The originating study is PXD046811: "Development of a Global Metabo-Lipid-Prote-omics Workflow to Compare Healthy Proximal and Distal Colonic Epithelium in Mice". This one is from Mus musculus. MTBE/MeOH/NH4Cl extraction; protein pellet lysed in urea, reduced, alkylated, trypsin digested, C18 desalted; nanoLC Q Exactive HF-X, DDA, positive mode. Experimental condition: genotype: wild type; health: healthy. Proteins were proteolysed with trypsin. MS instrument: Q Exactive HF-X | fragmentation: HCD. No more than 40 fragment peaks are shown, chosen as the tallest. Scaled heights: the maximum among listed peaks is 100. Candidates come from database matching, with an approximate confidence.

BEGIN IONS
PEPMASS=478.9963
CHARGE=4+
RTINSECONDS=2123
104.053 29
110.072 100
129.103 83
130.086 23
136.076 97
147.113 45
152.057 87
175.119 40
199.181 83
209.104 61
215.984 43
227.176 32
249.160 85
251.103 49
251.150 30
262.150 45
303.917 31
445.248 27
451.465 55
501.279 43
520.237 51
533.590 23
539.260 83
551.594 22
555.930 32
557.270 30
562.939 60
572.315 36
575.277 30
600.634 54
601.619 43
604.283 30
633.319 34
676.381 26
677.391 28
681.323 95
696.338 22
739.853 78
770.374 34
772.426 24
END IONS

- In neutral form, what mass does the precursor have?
  1911.956 Da, the result of (m/z minus 1.00728) times 4.

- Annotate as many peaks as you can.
  m/z 110.072: H immonium
m/z 175.119: y(1)
m/z 199.181: a(2)
m/z 227.176: b(2)
m/z 262.150: y(2)
m/z 520.237: y(4)
m/z 539.260: y(13)+++
m/z 562.939: y(14)+++
m/z 575.277: y(9)++
m/z 600.634: y(15)+++
m/z 633.319: y(5)
m/z 696.338: y(11)++
m/z 739.853: y(12)++
m/z 770.374: y(6)

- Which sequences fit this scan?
  ILAHSIEHNQHIEESR
Estimated confidence: 99%

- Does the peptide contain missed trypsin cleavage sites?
  Missed sites: 0.

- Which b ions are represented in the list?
  b2.

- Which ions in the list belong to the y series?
  y1, y2, y4, y5, y6, y9, y11, y12, y13, y14 and y15.